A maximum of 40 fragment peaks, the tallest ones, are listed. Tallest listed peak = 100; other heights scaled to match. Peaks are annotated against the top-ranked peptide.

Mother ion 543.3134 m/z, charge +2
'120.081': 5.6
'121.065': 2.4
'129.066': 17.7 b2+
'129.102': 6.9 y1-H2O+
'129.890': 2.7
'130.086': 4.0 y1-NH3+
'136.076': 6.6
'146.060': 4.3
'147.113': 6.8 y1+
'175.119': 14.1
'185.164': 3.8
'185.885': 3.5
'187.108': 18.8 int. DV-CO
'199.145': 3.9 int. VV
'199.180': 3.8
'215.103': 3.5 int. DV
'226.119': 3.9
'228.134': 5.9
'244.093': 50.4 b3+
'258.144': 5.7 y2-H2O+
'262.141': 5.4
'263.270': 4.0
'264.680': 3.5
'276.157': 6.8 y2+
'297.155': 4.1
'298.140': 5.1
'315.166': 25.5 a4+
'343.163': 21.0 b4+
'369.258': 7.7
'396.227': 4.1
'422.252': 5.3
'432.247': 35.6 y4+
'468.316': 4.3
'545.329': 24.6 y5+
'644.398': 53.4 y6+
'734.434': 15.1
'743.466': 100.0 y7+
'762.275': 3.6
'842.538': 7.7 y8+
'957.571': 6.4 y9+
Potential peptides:
* GADVVVLGVEK - 99%
Mods: none
Chemical formula: C48H84N12O16
Theoretical neutral mass: 1084.6128 Da
Precursor mass error: -0.5 ppm
Explained intensity: 77%
Bond coverage: 8 of 10
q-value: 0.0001
Order not fixed by the main ion series: G1-A2, G8-V9

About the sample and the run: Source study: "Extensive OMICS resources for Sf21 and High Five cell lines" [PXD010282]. The study covers Spodoptera frugiperda and Trichoplusia ni. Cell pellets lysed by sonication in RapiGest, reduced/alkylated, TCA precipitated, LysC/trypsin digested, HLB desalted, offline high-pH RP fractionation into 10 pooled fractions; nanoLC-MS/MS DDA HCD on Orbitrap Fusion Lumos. The sample: strain: High Five; material: cells; extract: tryptic peptides, high pH reversed-phase prefractionated; method: MaxQuant Andromeda peak list, HCD FTMS. Enzymatic digestion was performed using trypsin. The software merged each recognised isotope cluster into one peak at charge 1.